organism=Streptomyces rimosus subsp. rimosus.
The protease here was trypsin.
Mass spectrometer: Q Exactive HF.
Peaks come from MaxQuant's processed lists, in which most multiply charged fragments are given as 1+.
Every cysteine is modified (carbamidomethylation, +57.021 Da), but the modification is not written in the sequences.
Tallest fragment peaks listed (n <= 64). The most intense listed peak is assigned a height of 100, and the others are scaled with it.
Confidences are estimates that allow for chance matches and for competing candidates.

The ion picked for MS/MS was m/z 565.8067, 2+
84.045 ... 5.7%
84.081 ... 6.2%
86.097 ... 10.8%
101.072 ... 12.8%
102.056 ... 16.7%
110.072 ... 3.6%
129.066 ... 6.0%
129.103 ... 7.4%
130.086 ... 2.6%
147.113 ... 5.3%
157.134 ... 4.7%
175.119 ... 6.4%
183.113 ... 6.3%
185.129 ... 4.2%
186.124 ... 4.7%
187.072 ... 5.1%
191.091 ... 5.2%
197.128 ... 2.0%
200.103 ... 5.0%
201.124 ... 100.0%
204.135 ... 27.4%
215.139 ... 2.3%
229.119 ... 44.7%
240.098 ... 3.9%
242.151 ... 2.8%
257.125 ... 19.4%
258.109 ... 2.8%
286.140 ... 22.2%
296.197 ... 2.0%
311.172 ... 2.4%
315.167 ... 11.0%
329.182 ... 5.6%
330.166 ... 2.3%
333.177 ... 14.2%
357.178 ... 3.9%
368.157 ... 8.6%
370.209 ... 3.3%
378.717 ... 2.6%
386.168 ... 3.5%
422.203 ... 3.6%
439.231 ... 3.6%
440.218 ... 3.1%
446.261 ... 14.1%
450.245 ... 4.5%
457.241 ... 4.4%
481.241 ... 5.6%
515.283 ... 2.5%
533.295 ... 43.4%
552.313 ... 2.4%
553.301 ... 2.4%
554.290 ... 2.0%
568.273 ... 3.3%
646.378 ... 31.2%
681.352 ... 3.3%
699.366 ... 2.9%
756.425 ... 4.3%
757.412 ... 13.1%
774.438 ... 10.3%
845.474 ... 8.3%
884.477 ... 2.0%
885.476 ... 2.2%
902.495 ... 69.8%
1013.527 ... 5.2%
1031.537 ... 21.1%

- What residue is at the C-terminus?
  Lysine (K)

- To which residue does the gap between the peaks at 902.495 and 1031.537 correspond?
  That is a gap of 129.042, so it matches glutamate (E) (residue mass 129.043).

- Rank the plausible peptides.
  VEGAQLSLEGK, 0.99

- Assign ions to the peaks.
  147.113: y1, 204.135: y2, 333.177: y3, 446.261: y4, 533.295: y5, 646.378: y6, 774.438: y7, 845.474: y8, 902.495: y9, 1031.537: y10, 229.119: b2, 286.140: b3, 357.178: b4, 129.103: y1-H2O, 130.086: y1-NH3, 186.124: y2-H2O, 315.167: y3-H2O, 515.283: y5-H2O, 756.425: y7-H2O, 757.412: y7-NH3, 378.717: y7-H2O^2, 884.477: y9-H2O, 885.476: y9-NH3, 1013.527: y10-H2O, 201.124: a2, 329.182: a4, 129.066: int(GA), 187.072: int(EG), 200.103: int(AQ), 240.098: int(EGA-H2O), 242.151: int(QL), 257.125: int(GAQ), 258.109: int(EGA), 330.166: int(SLE), 370.209: int(GAQL), 386.168: int(EGAQ), 84.045: imm E-H2O, 84.081: imm K-NH3, 86.097: imm L/I, 101.072: imm Q, 102.056: imm E

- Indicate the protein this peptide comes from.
  Proteasome subunit beta (prcB, A0ABY3ZBB1), residues 99 to 109.

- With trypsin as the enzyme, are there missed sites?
  The peptide contains none.

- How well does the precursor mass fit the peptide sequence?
  The computed m/z is 565.8062; the error is therefore +0.8 ppm.

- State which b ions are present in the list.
  b2, b3 and b4.